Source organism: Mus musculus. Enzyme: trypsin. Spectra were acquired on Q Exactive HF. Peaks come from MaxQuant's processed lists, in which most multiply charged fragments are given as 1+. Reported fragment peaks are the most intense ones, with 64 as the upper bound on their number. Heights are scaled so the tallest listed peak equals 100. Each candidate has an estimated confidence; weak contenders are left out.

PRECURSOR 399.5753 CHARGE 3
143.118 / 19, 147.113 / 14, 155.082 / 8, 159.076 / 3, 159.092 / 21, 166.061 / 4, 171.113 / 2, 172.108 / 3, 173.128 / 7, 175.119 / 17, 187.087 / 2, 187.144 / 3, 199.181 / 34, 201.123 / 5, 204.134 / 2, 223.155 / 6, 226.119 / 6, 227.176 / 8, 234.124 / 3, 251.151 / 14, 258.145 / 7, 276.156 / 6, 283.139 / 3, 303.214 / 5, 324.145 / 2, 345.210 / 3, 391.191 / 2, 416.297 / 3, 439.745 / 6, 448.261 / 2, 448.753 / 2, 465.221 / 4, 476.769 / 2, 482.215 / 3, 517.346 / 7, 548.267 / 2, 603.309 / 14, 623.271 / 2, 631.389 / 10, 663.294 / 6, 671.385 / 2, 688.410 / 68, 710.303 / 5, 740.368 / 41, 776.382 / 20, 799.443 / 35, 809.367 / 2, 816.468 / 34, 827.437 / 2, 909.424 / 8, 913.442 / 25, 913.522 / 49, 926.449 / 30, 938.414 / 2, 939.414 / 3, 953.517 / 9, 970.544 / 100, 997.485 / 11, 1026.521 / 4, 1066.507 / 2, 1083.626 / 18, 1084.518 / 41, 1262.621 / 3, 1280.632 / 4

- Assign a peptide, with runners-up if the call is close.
  ILGPQGNTIKR - 0.99

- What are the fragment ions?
  143.118 is internal-LG-CO | 155.082 is internal-GP | 171.113 is internal-LG | 175.119 is y1 | 199.181 is a2 | 226.119 is internal-PQ | 227.176 is b2 | 283.139 is internal-GPQ | 303.214 is y2 | 416.297 is y3 | 448.261 is y8-H2O^2 | 448.753 is y8-NH3^2 | 476.769 is y9-H2O^2 | 517.346 is y4 | 631.389 is y5 | 671.385 is y6-NH3 | 688.410 is y6 | 799.443 is y7-NH3 | 816.468 is y7 | 913.522 is y8 | 953.517 is y9-NH3 | 970.544 is y9 | 1083.626 is y10

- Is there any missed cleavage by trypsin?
  1 missed: after K10.

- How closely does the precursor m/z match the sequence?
  Theoretical m/z = 399.5752, thus error = +0.3 ppm.

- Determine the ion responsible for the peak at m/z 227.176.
  m/z 227.176: b2, the first 2 residues (IL), charge 1+.